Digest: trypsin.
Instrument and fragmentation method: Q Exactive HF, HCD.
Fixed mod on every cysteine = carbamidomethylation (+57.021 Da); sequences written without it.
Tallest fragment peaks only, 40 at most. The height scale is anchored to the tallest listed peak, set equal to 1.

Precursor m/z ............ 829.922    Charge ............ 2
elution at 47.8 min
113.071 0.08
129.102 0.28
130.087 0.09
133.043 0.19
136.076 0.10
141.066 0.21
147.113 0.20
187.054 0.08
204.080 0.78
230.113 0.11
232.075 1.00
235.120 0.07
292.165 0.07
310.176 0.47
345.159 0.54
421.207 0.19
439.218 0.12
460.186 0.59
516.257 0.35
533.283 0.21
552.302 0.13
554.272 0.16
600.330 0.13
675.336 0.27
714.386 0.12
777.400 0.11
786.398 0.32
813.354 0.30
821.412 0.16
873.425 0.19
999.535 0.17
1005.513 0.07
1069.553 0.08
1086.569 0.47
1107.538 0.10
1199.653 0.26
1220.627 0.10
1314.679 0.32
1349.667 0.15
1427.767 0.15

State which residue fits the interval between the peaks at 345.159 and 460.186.
The gap comes to 115.027. The residue that fits is aspartate (D), residue mass 115.027.

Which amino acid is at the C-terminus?
K = lysine.

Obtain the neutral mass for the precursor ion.
Applying (m/z − 1.00728) × 2 yields 1657.829 Da.

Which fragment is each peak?
129.102	y1-H2O
130.087	y1-NH3
133.043	a1
136.076	imm Y
147.113	y1
204.080	a2
232.075	b2
235.120	internal-PH
292.165	y2-H2O
310.176	y2
345.159	b3
421.207	y3-H2O
439.218	y3
460.186	b4
552.302	y4
554.272	b10++
600.330	y10++
675.336	b12++
714.386	y12++
821.412	prec-NH3++
873.425	b8
999.535	y8
1086.569	y9
1107.538	b10
1199.653	y10
1220.627	b11
1314.679	y11
1349.667	b12
1427.767	y12

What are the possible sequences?
CALDISGRPHLEYK
Assignment confidence: 99%

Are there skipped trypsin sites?
The peptide contains none.

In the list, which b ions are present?
b2, b3, b4, b8, b10, b11 and b12.

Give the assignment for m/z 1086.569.
That peak, m/z 1086.569, is y9: the last 9 residues (SGRPHLEYK), charge 1+.